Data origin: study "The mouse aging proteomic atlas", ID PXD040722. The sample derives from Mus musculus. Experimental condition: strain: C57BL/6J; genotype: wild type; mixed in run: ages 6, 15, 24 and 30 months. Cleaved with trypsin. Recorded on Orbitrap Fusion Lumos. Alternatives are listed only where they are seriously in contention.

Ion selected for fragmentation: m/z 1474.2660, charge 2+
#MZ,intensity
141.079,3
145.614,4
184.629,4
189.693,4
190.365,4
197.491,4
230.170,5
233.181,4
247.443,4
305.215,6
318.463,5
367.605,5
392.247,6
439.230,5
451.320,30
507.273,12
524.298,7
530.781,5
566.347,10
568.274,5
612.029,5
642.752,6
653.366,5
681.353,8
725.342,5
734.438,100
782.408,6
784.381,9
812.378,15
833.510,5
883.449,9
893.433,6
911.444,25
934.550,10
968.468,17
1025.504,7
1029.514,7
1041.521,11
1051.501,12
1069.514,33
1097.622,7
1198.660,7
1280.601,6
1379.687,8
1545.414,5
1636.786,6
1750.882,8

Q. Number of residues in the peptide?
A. 22 amino acid residues.

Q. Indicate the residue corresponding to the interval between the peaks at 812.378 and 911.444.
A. The peaks are 99.066 apart, matching valine (V) with residue mass 99.068.

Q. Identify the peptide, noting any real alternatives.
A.
#1 [TMTpro]-SDW[Dioxidation]SVGTPGGVQEITYTVPADK[TMTpro], 90%

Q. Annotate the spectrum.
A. 305.22 [tag ion], 392.25 [b1], 439.23 [int(PGGVQ)], 451.32 [y1], 507.27 [b2], 566.35 [y2], 568.27 [int(PGGVQE)], 725.34 [b3], 734.44 [y4], 784.38 [a4], 812.38 [b4], 833.51 [y5], 883.45 [a5], 893.43 [b5-H2O], 911.44 [b5], 934.55 [y6], 968.47 [b6], 1041.52 [a7], 1051.50 [b7-H2O], 1069.51 [b7], 1097.62 [y7], 1198.66 [y8], 1280.60 [b10], 1379.69 [b11], 1636.79 [b13]

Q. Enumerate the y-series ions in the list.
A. y1, y2, y4, y5, y6, y7 and y8.

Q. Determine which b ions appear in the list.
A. b1, b2, b3, b4, b5, b6, b7, b10, b11 and b13.

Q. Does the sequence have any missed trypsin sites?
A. There are none.